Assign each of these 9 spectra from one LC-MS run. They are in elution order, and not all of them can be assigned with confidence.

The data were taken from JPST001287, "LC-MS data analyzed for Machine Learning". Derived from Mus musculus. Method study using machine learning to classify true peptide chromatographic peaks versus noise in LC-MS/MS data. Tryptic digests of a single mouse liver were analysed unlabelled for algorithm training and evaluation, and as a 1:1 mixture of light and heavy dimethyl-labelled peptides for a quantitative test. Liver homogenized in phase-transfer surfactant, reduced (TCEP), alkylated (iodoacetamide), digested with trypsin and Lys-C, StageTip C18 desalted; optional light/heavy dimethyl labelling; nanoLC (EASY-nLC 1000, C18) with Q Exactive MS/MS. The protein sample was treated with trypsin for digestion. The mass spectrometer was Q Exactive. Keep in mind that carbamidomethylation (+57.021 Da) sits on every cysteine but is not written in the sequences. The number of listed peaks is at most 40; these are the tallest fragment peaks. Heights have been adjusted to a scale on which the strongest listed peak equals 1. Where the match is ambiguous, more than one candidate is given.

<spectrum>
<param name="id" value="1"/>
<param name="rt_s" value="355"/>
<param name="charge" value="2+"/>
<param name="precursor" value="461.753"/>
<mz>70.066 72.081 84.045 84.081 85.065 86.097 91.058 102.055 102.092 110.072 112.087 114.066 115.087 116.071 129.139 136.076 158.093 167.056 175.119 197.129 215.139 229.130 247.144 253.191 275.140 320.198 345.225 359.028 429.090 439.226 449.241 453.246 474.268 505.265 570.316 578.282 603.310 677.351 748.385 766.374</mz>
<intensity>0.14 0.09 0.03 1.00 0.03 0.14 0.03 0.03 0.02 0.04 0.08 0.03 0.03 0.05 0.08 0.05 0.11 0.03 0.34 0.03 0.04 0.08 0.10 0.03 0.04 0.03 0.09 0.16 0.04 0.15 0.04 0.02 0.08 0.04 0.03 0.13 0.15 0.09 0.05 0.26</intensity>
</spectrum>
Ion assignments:
- 84.081: imm(K-NH3)
- 175.119: y1
- 766.374: y6
- 603.310: y5
- 578.282: b4
- 158.093: y1-NH3
- 72.081: imm(V)
- 345.225: y3
- 677.351: b5
- 129.139: a1
- 112.087: imm(R-NH3)
- 229.130: y2-NH3
- 474.268: y4
- 136.076: imm(Y)
- 748.385: b6
- 449.241: b3
- 84.045: imm(E-H2O)
- 102.055: imm(E)
- 320.198: b2
Top candidate: (me2)-KYEEVAR
Probability correct: 75%
Close rivals: K(me2)YEEVAR - 15%
Positional isomers that this scan does not fully resolve.

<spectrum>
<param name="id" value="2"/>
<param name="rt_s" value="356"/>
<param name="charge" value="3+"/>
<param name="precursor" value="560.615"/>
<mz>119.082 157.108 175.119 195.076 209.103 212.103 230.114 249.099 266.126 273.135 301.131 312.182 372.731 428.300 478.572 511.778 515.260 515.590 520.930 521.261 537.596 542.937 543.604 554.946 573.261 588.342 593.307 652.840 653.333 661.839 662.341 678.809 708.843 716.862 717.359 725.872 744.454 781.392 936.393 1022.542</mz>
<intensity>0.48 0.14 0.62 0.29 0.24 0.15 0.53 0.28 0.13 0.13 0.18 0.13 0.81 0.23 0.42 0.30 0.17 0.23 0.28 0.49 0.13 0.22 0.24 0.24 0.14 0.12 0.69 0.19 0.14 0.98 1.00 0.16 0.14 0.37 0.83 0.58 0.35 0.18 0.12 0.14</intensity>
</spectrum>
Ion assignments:
- 662.341: y9²⁺ isotope
- 661.839: y9²⁺
- 717.359: y10-NH3²⁺
- 372.731: y5²⁺
- 593.307: y8²⁺
- 175.119: y1
- 725.872: y10²⁺
- 230.114: b2
- 716.862: y10-H2O²⁺
- 744.454: y5
- 511.778: y7²⁺
- 554.946: parent-NH3³⁺
- 428.300: y3
- 652.840: y9-H2O²⁺
- 781.392: y11-NH3²⁺
- 301.131: int HY
- 212.103: b2-H2O
- 157.108: y1-H2O
- 1022.542: y7
- 653.333: y9-NH3²⁺
- 273.135: int HY-CO
- 266.126: int QH
- 936.393: b7
Top candidate: TQQHYYDK(me2)CPK(me2)R
Probability correct: 90%
Mods: dimethylation on K8 and dimethylation on K11; Theoretical neutral mass: 1678.8250 Da; Organism: Mus musculus

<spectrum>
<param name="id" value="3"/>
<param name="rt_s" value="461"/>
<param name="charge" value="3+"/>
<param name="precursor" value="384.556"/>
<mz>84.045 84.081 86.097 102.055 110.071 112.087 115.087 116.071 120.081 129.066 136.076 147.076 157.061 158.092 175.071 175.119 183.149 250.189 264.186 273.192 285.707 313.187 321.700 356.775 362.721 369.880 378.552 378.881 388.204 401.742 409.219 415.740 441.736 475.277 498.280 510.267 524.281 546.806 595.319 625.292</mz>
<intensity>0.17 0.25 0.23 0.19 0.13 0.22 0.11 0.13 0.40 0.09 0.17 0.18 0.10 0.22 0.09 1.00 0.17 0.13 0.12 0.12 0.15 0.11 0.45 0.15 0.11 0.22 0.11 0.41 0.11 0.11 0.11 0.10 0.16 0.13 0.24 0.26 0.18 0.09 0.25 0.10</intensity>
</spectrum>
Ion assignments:
- 175.119: y1
- 321.700: b5²⁺
- 378.881: parent-NH3³⁺
- 120.081: imm(F)
- 510.267: y4
- 498.280: y8²⁺
- 86.097: imm(L/I)
- 112.087: imm(R-NH3)
- 158.092: y1-NH3
- 441.736: y7²⁺
- 264.186: b4²⁺
- 313.187: b5-NH3²⁺
- 378.552: parent-H2O³⁺
- 409.219: y3
- 415.740: b7²⁺
- 625.292: y5
Top candidate: RITK(me2)DTSFR
Probability correct: 85%
Mods: dimethylation on K4; Theoretical neutral mass: 1150.6459 Da

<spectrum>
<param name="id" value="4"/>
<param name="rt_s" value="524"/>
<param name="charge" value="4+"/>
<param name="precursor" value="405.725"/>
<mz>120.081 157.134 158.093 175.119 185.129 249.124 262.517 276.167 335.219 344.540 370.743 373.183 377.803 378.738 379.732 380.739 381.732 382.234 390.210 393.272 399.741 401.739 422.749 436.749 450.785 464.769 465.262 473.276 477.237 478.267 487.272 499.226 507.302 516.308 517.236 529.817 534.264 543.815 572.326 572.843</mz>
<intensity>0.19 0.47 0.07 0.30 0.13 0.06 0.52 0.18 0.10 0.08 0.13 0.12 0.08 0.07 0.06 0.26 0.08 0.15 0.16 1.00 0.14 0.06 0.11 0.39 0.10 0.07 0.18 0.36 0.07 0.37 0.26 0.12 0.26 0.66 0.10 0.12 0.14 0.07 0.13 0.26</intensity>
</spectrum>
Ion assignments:
- 436.749: b7²⁺
- 478.267: b8-H2O²⁺
- 175.119: y1
- 487.272: b8²⁺
- 120.081: imm(F)
- 276.167: y2
- 390.210: y3
- 534.264: y5
- 572.326: b10²⁺
- 373.183: y3-NH3
- 517.236: y5-NH3
- 477.237: y4
- 543.815: b9²⁺
- 158.093: y1-NH3
- 249.124: a2
Top candidate: FEGK(me2)K(me2)PETLGSNTR
Probability correct: 80%

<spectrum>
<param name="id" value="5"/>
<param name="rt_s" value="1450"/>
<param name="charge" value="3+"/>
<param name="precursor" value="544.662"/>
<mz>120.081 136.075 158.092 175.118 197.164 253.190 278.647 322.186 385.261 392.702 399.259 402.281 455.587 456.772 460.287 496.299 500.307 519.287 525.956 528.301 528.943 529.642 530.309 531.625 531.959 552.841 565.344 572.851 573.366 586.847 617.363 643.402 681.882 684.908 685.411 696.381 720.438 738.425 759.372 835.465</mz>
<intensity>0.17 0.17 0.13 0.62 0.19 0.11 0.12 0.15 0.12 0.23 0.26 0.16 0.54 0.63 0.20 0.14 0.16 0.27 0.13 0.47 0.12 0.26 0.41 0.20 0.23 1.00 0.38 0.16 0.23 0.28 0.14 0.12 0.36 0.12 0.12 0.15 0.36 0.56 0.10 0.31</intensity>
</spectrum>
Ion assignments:
- 552.841: y9²⁺
- 456.772: b7²⁺
- 175.118: y1
- 738.425: y12²⁺
- 528.301: b4
- 530.309: b8²⁺
- 720.438: y6
- 681.882: y11²⁺
- 835.465: y7
- 586.847: b9²⁺
- 399.259: b3
- 573.366: y5
- 460.287: y4
- 120.081: imm(F)
- 500.307: a4
- 617.363: y10²⁺
- 496.299: y8²⁺
- 158.092: y1-NH3
- 685.411: b11-H2O²⁺ isotope
- 684.908: b11-H2O²⁺
- 253.190: b2-NH3
Top candidate: K(me2)IEEIK(me2)DFLLTAR
Probability correct: 70%
Close rivals: (me2)-KIEEIK(me2)DFLLTAR - 15%
Positional isomers that this scan does not fully resolve.
Organism: Mus musculus

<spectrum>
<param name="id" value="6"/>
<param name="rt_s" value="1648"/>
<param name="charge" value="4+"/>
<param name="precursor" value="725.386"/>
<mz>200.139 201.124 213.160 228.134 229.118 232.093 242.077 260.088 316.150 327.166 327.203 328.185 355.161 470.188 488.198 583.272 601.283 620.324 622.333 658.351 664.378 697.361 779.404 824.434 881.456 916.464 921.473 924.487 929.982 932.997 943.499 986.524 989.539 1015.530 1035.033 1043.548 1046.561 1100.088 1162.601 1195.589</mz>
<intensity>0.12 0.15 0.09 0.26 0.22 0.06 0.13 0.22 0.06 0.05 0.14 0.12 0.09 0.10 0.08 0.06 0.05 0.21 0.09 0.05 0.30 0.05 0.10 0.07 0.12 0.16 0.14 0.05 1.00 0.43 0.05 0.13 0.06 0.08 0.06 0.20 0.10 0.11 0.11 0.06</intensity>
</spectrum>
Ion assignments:
- 929.982: y15²⁺
- 664.378: y5
- 228.134: int IN
- 229.118: int ID
- 260.088: b3
- 620.324: y15³⁺
- 1043.548: y17²⁺
- 916.464: y7
- 201.124: int SI
- 921.473: y15-NH3²⁺
- 327.203: int VIN
- 986.524: y16²⁺
- 242.077: b3-H2O
- 328.185: int DLV
- 200.139: int IN-CO
- 881.456: y14²⁺
- 1162.601: y9
- 1100.088: y18²⁺
- 779.404: y6
- 470.188: b5-H2O
- 355.161: b4-H2O
- 213.160: int LV
- 488.198: b5
- 1015.530: y8
- 824.434: y13²⁺
- 232.093: a3
- 316.150: int SID
- 1035.033: y17-NH3²⁺
- 583.272: b6-H2O
- 601.283: b6
- 697.361: int PNNNTK(me2)
Top candidate: DGSIDLVINLPNNNTK(me2)FVHDNYVIR
Probability correct: 85%
Mods: dimethylation on K16; Theoretical neutral mass: 2897.5036 Da; Organism: Mus musculus

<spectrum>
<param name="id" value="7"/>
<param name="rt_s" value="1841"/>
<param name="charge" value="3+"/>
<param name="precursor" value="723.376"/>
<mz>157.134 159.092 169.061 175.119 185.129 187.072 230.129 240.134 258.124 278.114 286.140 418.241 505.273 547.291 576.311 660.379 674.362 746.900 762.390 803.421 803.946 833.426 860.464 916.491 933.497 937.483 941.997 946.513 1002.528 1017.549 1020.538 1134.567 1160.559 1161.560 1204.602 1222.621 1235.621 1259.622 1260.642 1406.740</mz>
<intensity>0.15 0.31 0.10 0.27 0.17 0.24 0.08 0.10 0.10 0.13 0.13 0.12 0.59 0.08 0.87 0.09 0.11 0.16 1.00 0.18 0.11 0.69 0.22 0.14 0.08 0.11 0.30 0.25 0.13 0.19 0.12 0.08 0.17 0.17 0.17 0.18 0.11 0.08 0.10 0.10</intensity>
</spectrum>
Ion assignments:
- 762.390: y7
- 576.311: y6
- 833.426: y8
- 505.273: y5
- 159.092: imm(W)
- 941.997: y17²⁺
- 175.119: y1
- 946.513: y9
- 187.072: b2
- 860.464: y16²⁺
- 1017.549: y10
- 1222.621: b11
- 1204.602: b11-H2O
- 185.129: int AL
- 746.900: y14²⁺
- 157.134: int AL-CO
- 1002.528: b9-H2O
- 286.140: b3
- 278.114: int YN
- 1020.538: b9
- 418.241: y4
- 1235.621: y12
- 258.124: int AW
- 1406.740: b13
- 169.061: b2-H2O
- 933.497: b8
- 230.129: int AW-CO
Top candidate: EGVYNLTK(me2)SMALAWASSGVR
Probability correct: 85%
Mods: dimethylation on K8; Theoretical neutral mass: 2167.1096 Da; Organism: Mus musculus

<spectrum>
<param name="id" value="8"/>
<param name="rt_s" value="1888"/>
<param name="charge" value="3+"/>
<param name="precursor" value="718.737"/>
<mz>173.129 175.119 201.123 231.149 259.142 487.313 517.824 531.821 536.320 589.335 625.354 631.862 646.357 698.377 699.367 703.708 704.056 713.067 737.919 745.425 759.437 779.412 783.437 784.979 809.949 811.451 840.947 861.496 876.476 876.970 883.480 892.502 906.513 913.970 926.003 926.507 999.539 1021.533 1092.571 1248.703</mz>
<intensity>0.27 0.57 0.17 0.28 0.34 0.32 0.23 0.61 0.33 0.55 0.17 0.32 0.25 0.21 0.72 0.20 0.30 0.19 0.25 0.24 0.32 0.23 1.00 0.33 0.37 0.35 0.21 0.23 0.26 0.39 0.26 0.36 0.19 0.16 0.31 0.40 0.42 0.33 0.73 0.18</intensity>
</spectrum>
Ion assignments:
- 783.437: y13²⁺
- 1092.571: y9
- 531.821: b9²⁺
- 175.119: y1
- 589.335: b5
- 999.539: y17²⁺
- 926.507: y16²⁺ isotope
- 876.970: y15²⁺ isotope
- 809.949: b14²⁺
- 259.142: y2-NH3
- 536.320: y4
- 1021.533: y8
- 631.862: b11²⁺
- 759.437: b7
- 926.003: y16²⁺
- 883.480: b15²⁺
- 876.476: y15²⁺
- 646.357: b6
- 745.425: b13²⁺
- 779.412: y6
- 840.947: y14²⁺
- 713.067: parent-NH3³⁺
- 906.513: b8
- 1248.703: y10
Top candidate: K(me2)FVADGIFK(me2)AELNEFLTR
Probability correct: 65%
Close rivals: (me2)-KFVADGIFK(me2)AELNEFLTR - 20%
Positional isomers that this scan does not fully resolve.
Organism: Mus musculus

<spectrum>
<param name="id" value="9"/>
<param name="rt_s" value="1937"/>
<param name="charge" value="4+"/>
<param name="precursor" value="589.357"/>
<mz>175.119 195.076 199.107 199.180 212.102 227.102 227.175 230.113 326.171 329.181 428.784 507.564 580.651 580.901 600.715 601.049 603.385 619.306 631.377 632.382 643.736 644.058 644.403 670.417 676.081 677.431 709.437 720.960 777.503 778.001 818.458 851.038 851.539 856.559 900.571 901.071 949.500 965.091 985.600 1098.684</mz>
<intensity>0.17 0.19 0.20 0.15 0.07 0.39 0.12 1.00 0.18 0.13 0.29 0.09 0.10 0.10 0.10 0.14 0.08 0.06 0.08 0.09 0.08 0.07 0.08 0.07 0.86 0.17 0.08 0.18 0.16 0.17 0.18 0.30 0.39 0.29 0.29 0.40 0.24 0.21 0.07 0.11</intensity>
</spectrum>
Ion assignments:
- 230.113: b2
- 676.081: y17³⁺
- 901.071: y15²⁺ isotope
- 851.539: y14²⁺ isotope
- 227.102: int PE
- 851.038: y14²⁺
- 856.559: y7
- 428.784: y7²⁺
- 900.571: y15²⁺
- 965.091: y16²⁺
- 199.107: int PT
- 720.960: y12²⁺
- 326.171: int VPE
- 175.119: y1
- 778.001: y13²⁺ isotope
- 777.503: y13²⁺
- 601.049: y15³⁺ isotope
- 329.181: b3
- 1098.684: y9
- 600.715: y15³⁺
- 643.736: y16³⁺
- 212.102: b2-H2O
- 985.600: y8
Top candidate: TQVPEVFLSK(me2)VLEPTLK(me2)TLR
Probability correct: 85%
Mods: dimethylation on K10 and dimethylation on K17; Theoretical neutral mass: 2353.3985 Da; Organism: Mus musculus